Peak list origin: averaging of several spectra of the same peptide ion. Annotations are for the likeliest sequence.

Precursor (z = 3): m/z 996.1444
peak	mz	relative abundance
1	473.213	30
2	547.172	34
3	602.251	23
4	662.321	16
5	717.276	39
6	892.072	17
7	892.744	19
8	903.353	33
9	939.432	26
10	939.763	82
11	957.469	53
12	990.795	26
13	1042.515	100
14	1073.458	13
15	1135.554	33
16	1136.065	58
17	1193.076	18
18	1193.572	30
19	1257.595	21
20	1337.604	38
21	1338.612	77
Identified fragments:
1042.52  y20++
939.76  y26+++ iso1
1136.07  y21++ iso1
957.47  y18++
717.28  b7+
1337.60  y24++
1135.55  y21++
903.35  b8+
473.21  b5+
1193.57  y22++ iso1
939.43  y26+++
602.25  b6+
1257.60  y23++
1193.08  y22++
662.32  y6+
1073.46  b10+
Proposed peptide: VAAAC[+57.0215]EDWGIFQVVDHGVDAALVADMAR [90%]
Elemental formula: C130H200N36O41S2
Cleavages seen: 8 of 27
Residues whose order the peaks leave open: V1-A2, G9-I10, F11-L22, V23-R28

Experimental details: The sample originates from Zea mays. Fragmentation was done with CID.